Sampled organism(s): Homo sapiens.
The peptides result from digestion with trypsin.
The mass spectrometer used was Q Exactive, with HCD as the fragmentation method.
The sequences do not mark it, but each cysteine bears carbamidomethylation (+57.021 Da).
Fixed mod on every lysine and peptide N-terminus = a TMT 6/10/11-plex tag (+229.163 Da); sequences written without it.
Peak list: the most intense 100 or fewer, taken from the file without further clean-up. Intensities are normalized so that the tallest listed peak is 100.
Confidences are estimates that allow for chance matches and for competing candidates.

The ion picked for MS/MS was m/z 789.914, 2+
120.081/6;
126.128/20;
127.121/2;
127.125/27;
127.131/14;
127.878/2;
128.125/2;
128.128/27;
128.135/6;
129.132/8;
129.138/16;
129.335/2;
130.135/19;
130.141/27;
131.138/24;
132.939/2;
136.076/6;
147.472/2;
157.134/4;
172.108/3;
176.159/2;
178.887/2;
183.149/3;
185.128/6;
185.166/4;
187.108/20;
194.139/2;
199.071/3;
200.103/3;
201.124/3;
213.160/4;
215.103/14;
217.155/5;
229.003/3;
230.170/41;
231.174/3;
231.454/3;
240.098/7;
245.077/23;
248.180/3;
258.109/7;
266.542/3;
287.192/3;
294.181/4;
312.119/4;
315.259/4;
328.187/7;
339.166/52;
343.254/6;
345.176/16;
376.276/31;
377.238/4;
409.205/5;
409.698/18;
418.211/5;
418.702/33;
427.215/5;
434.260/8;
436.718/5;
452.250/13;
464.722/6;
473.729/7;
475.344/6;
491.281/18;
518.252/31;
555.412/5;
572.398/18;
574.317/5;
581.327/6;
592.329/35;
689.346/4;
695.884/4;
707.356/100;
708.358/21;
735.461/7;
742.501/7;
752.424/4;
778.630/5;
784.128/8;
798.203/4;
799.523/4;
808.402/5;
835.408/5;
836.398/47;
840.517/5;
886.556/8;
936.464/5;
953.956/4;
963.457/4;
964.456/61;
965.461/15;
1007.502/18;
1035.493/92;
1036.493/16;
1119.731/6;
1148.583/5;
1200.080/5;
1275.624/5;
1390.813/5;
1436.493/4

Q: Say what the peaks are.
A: 217.16 [y2 +VV], 287.19 [b1 +G], 434.26 [b2 +F], 491.28 [b3 +G], 592.33 [b4 +T], 707.36 [b5 +D], 836.40 [b6 +E], 964.46 [b7 +Q], 1035.49 [b8 +A], 1148.58 [b9 +I], 574.32 [b4-H2O], 689.35 [b5-H2O], 808.40 [a6], 936.46 [a7], 1007.50 [a8], 157.13 [AI-CO internal], 172.11 [QA-CO internal], 185.13 [AI internal], 185.17 [IV-CO internal], 187.11 [VD-CO internal], 200.10 [QA internal], 213.16 [IV internal], 215.10 [VD internal], 240.10 [EQ-H2O internal], 245.08 [DE internal], 258.11 [EQ internal], 328.19 [IVD internal], 120.08 [imm F], 230.17 [whole tag], 126.13 [reporter ion], 127.12 [reporter ion], 127.13 [reporter ion], 127.13 [reporter ion], 128.13 [reporter ion], 128.13 [reporter ion], 128.14 [reporter ion], 129.13 [reporter ion], 129.14 [reporter ion], 130.14 [reporter ion], 130.14 [reporter ion], 131.14 [reporter ion], 231.17 [whole tag M+1], 708.36 [b5 M+1], 965.46 [b7 M+1], 1036.49 [b8 M+1]

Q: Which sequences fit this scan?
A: GFGTDEQAIVDVV - secure, 99%